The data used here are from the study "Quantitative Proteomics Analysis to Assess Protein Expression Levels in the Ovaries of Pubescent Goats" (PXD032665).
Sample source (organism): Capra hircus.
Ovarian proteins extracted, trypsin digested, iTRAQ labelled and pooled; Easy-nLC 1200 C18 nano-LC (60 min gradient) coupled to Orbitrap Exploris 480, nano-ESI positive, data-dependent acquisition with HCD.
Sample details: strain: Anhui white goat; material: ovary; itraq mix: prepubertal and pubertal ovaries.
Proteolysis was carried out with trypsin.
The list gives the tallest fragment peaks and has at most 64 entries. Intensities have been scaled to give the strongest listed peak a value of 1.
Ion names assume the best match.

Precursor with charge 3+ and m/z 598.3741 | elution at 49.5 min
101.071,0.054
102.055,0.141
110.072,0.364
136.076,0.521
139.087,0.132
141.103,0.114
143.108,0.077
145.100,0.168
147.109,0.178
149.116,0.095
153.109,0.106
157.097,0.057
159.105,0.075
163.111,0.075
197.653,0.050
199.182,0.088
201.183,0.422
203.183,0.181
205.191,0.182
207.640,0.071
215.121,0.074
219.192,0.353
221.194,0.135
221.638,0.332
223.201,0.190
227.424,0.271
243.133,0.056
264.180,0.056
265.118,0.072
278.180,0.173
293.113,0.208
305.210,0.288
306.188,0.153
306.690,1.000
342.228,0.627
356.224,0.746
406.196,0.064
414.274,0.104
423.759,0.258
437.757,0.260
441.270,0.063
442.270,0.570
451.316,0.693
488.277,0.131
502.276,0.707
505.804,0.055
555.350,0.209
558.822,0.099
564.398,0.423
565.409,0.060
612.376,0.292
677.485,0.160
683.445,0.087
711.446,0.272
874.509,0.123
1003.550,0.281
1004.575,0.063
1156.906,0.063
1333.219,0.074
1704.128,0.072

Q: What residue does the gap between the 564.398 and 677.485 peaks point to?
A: Gap of 113.087 observed, consistent with residue mass 113.084 for leucine or isoleucine (L/I).

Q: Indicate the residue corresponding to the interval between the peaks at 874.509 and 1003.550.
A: The interval measures 129.041 and matches glutamate (E), residue mass 129.043.

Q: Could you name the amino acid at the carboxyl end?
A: Lysine, i.e. K.

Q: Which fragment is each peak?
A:
451.316 → y1 +K(itraq8)
564.398 → y2 +L
677.485 → y3 +L
442.270 → b1 +(itraq8)-H
221.638 → b1++
555.350 → b2 +L
278.180 → b2++
612.376 → b3 +G
306.690 → b3++
711.446 → b4 +V
356.224 → b4++
874.509 → b5 +Y
437.757 → b5++
1003.550 → b6 +E
502.276 → b6++
558.822 → b7++ +L
414.274 → a1
683.445 → a4
157.097 → internal GV
243.133 → internal EL
265.118 → internal YE-CO
293.113 → internal YE
406.196 → internal YEL
102.055 → immonium E
110.072 → immonium H
136.076 → immonium Y
305.210 → whole tag

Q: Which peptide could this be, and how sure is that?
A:
- (itraq8)-HLGVYELLLK(itraq8) [99%]

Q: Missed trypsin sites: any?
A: The peptide contains none.

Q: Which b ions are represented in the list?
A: b1, b2, b3, b4, b5, b6 and b7.